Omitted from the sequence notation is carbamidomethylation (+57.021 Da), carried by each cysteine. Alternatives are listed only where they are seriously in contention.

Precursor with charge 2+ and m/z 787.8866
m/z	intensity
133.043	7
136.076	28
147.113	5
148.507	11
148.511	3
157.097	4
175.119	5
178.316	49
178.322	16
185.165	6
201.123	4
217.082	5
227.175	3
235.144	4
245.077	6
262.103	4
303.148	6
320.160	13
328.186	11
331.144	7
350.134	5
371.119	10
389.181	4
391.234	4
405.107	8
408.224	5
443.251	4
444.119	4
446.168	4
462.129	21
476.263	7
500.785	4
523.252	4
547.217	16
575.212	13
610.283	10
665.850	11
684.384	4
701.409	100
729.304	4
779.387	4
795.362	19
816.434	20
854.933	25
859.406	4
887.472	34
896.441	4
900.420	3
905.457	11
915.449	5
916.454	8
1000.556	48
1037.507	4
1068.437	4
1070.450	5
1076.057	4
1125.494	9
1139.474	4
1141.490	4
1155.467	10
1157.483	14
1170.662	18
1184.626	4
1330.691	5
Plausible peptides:
- N(deam)ECGILADPKGPFR 98%
Chemical formula: C68H107N19O22S
Theoretical neutral mass: 1573.7559 Da
Mass error: +1.8 ppm
Bonds covered: 9 of 13
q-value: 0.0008
Source protein: IgGFc-binding protein (FCGBP, Q9Y6R7)
Location: 1063-1076
Species: Homo sapiens
Observed mass: 1573.759 Da
Stretches of unproven order: N1-E2, P9-K10, G11-F13
What each peak is: 133.043 (C(cam) immonium); 175.119 (y1+); 217.082 (a2+); 227.175 (IL internal); 245.077 (b2+); 331.144 (CGI internal); 405.107 (b3+); 444.119 (b4-H2O+); 462.129 (b4+); 476.263 (y4+); 500.785 (y9++); 547.217 (a5+); 575.212 (b5+); 665.850 (y12++); 684.384 (y6-NH3+); 701.409 (y6+); 816.434 (y7+); 887.472 (y8+); 1000.556 (y9+); 1170.662 (y11+); 1330.691 (y12+)

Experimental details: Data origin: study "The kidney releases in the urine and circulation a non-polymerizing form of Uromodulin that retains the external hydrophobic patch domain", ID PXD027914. Species sampled: Homo sapiens. Experimental condition: method: Orbitrap Fusion Lumos, trypsin digest, EThcD. The proteins were cleaved with trypsin. The experiment used HCD for fragmentation.